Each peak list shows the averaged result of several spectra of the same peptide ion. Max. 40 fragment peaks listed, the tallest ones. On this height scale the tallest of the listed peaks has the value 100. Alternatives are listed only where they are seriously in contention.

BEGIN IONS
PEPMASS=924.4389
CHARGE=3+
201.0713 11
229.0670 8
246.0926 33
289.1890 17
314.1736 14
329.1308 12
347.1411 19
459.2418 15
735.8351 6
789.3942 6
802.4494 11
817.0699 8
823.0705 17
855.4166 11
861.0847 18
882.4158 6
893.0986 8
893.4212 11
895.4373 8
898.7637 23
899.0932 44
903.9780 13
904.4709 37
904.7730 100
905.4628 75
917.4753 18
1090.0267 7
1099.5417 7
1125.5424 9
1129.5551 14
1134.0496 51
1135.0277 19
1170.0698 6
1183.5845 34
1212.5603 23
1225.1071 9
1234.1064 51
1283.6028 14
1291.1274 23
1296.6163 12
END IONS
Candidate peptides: {"MNTVC[Carbamidomethyl]THCQAINRIPDDRIEDAAK": "strong, 90%"}
Explained intensity: 24%
Bonds covered: 6 of 23
Peak labels:
mz,ion
229.0670,b2-NH3
246.0926,b2
289.1890,y3
329.1308,b3-H2O
347.1411,b3
459.2418,y8++
802.4494,y7
903.9780,y16-H2O++
904.4709,y16-NH3++
917.4753,y8
1129.5551,y10

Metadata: Sample origin: Escherichia coli. Ions fragmented via HCD.